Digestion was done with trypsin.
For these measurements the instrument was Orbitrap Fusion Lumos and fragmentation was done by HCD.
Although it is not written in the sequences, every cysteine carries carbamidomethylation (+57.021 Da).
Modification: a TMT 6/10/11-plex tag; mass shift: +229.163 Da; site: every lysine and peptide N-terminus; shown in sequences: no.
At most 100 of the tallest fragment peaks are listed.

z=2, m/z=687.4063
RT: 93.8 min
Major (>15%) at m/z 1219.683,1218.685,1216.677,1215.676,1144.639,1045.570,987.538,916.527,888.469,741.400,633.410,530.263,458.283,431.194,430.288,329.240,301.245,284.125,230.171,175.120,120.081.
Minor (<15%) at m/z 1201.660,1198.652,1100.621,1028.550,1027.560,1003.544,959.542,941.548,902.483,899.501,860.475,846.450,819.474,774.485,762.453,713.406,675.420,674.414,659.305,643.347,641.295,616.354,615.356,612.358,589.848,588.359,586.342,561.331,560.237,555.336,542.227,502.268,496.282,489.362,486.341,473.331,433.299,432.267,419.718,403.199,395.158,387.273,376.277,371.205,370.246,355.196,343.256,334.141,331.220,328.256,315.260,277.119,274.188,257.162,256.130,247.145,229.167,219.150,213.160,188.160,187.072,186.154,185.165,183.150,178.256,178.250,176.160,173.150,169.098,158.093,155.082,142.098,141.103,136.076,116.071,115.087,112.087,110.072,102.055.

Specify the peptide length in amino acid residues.
It has 10 residues.

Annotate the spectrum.
102.06 -> imm(E), 112.09 -> imm(R-NH3), 120.08 -> imm(F), 155.08 -> internal PG, 158.09 -> y1-NH3, 175.12 -> y1, 185.17 -> internal VI-CO, 187.07 -> internal GQ[Deamidated], 213.16 -> internal VI, 219.15 -> internal FV-CO, 230.17 -> intact tag, 247.15 -> internal FV, 257.16 -> y2-NH3, 274.19 -> y2, 277.12 -> internal Q[Deamidated]F, 284.13 -> internal EPG, 301.25 -> a1, 329.24 -> b1, 334.14 -> internal GQ[Deamidated]F, 370.25 -> y3-NH3, 387.27 -> y3, 430.29 -> a2, 431.19 -> internal PGQ[Deamidated]F, 458.28 -> b2, 486.34 -> y4, 530.26 -> internal PGQ[Deamidated]FV, 555.34 -> b3, 612.36 -> b4, 633.41 -> y5, 643.35 -> internal PGQ[Deamidated]FVI, 713.41 -> a5, 741.40 -> b5, 762.45 -> y6, 819.47 -> y7, 860.48 -> a6, 888.47 -> b6, 899.50 -> y8-NH3, 916.53 -> y8, 959.54 -> a7, 987.54 -> b7, 1027.56 -> y9-H2O, 1028.55 -> y9-NH3, 1045.57 -> y9, 1100.62 -> b8

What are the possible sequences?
{"VEPGQ[Deamidated]FVIVR": 0.99}